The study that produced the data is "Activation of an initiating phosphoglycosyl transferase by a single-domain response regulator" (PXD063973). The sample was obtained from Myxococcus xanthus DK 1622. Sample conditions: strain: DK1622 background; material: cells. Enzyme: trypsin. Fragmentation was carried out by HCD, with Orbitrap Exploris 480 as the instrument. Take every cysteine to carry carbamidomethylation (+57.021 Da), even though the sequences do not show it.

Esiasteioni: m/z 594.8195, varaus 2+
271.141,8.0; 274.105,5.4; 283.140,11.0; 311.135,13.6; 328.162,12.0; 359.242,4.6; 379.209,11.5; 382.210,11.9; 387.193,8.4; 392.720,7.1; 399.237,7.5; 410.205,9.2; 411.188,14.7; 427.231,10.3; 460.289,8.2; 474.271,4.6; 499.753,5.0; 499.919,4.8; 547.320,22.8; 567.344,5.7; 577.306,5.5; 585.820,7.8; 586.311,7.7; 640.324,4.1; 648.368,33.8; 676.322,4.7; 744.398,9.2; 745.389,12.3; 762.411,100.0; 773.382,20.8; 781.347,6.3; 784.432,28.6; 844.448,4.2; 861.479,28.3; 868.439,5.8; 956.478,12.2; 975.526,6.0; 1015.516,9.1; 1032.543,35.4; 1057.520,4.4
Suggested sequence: GVGNVNTSTIAR (0.99)
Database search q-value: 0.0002; From protein: DUF1521 domain-containing protein (MXAN_2458, Q1D9J5); Protein positions: 19-30; Organism: Myxococcus xanthus; Measured neutral mass: 1187.624 Da
Ion assignments: {"271.141": "int VGN", "311.135": "b4-17", "328.162": "b4", "359.242": "y3", "399.237": "a5", "410.205": "b5-17", "427.231": "b5", "460.289": "y4", "547.320": "y5", "585.820": "parent-18^2", "586.311": "parent-17^2", "648.368": "y6", "744.398": "y7-18", "745.389": "y7-17", "762.411": "y7", "844.448": "y8-17", "861.479": "y8", "975.526": "y9", "1015.516": "y10-17", "1032.543": "y10"}